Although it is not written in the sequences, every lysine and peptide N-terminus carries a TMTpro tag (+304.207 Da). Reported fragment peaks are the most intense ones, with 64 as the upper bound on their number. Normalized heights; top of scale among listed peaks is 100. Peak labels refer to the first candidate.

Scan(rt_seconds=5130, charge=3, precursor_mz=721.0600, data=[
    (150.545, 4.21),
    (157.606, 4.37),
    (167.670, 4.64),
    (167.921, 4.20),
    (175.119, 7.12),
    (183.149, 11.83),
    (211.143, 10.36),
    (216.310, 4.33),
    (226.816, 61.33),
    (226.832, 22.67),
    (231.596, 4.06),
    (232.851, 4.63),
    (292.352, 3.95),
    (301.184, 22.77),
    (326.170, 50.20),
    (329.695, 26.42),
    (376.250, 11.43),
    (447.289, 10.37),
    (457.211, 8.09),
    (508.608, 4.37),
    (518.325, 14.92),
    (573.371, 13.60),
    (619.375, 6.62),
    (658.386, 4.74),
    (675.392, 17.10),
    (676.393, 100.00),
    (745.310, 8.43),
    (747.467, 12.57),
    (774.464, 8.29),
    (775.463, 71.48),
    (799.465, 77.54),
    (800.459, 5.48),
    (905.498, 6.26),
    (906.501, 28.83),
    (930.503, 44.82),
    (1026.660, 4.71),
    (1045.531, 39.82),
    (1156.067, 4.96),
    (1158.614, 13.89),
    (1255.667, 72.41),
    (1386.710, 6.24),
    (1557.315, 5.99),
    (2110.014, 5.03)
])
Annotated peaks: 175.119 (y1), 183.149 (internal PL-CO), 211.143 (internal PL), 326.170 (internal PLD), 376.250 (b1), 447.289 (b2), 457.211 (internal MPLD), 518.325 (b3), 573.371 (y5), 619.375 (b4), 658.386 (b5-H2O), 676.393 (b5), 747.467 (a6), 775.463 (b6), 799.465 (y7), 906.501 (b7), 930.503 (y8), 1045.531 (y9), 1158.614 (y10), 1255.667 (y11), 1386.710 (y12)
Hits:
#1 AAATGVMPLDMPESVLVR	very strong, 99%
Molecular formula: C88[13C]7H162N22[15N]2O28S2
Intensity explained: 72%
Bond coverage: 13 of 17
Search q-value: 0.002
Precursor neutral mass: 2160.158 Da
Order not shown by the fragments: P12-E13, S14-V17

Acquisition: Digested with trypsin. Spectra from Orbitrap Fusion Lumos.